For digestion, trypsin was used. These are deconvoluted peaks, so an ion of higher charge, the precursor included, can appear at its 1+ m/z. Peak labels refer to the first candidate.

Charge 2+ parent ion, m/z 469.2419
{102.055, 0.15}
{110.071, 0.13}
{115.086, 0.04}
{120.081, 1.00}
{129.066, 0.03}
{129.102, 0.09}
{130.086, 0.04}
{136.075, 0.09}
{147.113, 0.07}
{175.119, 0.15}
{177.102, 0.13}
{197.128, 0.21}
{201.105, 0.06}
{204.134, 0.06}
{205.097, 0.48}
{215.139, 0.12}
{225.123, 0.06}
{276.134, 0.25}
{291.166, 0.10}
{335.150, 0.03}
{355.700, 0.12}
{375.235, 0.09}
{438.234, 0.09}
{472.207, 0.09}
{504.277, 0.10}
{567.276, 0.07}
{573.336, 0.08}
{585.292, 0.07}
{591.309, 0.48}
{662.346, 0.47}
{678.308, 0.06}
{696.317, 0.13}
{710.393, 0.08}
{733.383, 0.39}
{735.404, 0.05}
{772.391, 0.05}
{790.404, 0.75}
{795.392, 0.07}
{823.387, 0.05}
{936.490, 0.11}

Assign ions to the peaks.
120.081 immonium F, 790.404 y8, 591.309 y5, 205.097 b2, 662.346 y6, 733.383 y7, 276.134 b3, 102.055 immonium E, 175.119 y1, 177.102 a2, 504.277 y4, 375.235 y3, 772.391 y8-H2O, 129.066 GA internal

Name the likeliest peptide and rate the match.
FGAASESLR
Probability correct: 0.99

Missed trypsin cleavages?
It has none.